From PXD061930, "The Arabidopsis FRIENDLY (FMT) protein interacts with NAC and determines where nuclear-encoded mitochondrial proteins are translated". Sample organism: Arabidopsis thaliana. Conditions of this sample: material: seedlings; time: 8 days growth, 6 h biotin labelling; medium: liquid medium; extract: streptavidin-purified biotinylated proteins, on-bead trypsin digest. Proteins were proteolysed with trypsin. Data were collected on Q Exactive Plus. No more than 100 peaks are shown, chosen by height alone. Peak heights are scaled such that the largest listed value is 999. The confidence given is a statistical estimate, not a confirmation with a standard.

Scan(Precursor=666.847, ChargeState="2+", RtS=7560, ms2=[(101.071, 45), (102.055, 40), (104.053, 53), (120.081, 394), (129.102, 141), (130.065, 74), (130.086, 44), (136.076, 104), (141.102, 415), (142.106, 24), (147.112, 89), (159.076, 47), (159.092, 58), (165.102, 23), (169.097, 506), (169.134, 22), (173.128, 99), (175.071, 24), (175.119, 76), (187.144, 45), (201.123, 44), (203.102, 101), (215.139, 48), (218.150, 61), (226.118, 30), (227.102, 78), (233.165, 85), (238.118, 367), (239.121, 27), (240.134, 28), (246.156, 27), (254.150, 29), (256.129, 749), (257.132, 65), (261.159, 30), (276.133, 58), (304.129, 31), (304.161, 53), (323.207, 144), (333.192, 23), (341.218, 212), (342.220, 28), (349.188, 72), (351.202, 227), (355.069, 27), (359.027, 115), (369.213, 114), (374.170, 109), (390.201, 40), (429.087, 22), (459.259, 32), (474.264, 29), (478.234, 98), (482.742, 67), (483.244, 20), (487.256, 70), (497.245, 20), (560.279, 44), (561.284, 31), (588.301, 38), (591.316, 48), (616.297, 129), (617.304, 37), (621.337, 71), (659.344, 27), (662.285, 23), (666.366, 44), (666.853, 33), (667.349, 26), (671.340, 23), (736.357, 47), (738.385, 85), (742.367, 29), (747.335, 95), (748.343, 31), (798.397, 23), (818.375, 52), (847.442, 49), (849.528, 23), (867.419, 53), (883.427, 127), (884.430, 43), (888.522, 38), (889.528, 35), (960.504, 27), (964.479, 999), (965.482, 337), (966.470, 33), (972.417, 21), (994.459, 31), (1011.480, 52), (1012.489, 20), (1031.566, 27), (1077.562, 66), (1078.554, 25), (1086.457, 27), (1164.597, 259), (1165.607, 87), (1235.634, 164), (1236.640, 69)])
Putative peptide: PASLPEFLEMAK
Conf.: almost certain, 99%
Modified residues: none; Chemical formula: C61H97N13O18S; Calculated monoisotopic mass: 1331.6795 Da; Matched intensity: 73%; Backbone bonds with an ion: 11 of 11; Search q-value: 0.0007; Neutral mass: 1331.679 Da; Order not fixed by the main ion series: none
Identified fragments: {"102.055": "immonium E", "104.053": "immonium M", "120.081": "immonium F", "129.102": "y1-H2O", "130.086": "y1-NH3", "141.102": "a2", "142.106": "a2+i", "147.112": "y1", "159.076": "internal AS", "169.097": "b2", "201.123": "y2-NH3", "218.150": "y2", "227.102": "internal PE", "233.165": "internal FL-CO", "238.118": "b3-H2O", "239.121": "b3-H2O+i", "256.129": "b3", "257.132": "b3+i", "261.159": "internal FL", "341.218": "a4", "342.220": "a4+i", "349.188": "y3", "351.202": "b4-H2O", "369.213": "b4", "374.170": "internal PEF", "390.201": "internal EFL", "478.234": "y4", "482.742": "y8^2", "483.244": "y8^2+i", "487.256": "internal LPEF", "591.316": "y5", "616.297": "internal PEFLE", "617.304": "internal PEFLE+i", "738.385": "y6", "747.335": "internal PEFLEM", "748.343": "internal PEFLEM+i", "867.419": "y7", "964.479": "y8", "965.482": "y8+i", "1077.562": "y9", "1164.597": "y10", "1165.607": "y10+i", "1235.634": "y11", "1236.640": "y11+i"}